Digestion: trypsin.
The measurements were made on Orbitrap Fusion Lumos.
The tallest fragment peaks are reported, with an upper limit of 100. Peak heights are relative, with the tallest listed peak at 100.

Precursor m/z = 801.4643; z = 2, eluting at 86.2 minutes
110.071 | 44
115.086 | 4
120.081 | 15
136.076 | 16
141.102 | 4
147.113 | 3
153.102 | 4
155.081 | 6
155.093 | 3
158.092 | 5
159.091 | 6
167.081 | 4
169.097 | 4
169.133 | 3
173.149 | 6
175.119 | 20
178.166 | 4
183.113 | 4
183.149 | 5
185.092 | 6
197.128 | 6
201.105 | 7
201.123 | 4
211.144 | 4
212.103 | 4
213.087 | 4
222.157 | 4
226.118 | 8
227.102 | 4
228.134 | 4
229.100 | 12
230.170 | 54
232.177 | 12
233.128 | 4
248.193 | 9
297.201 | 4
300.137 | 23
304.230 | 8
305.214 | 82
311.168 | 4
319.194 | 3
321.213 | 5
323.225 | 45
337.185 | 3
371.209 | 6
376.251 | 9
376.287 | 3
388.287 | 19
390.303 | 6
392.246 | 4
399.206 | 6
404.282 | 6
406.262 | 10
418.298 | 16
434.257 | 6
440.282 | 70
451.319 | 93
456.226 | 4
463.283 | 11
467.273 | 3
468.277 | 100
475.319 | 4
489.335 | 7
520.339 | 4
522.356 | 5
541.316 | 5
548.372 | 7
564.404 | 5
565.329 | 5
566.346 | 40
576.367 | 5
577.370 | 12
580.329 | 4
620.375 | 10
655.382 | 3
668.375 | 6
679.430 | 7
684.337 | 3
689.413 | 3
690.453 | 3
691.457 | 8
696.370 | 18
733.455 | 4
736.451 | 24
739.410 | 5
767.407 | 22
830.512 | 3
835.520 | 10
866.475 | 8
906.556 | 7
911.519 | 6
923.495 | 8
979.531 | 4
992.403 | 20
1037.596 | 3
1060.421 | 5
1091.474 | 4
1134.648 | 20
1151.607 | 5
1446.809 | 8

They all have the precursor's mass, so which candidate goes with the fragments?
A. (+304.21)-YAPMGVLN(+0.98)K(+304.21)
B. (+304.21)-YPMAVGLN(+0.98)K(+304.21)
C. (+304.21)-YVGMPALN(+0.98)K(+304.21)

Chosen: B ((+304.21)-YPMAVGLN(+0.98)K(+304.21)).

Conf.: 99%
Interpreted peaks:
- Imm-Y, 136.076
- int AVG, 228.134
- int PMA, 300.137
- cleaved tag, 305.214
- int PMAV, 399.206
- a1, 440.282
- y1, 451.319
- int PMAVG, 456.226
- b1, 468.277
- b2, 565.329
- y2, 566.346
- a3, 668.375
- y3, 679.430
- b3, 696.370
- y4, 736.451
- a4, 739.410
- b4, 767.407
- y5, 835.520
- b5, 866.475
- y6, 906.556
- b6, 923.495
- y7, 1037.596
- y8, 1134.648
- b8, 1151.607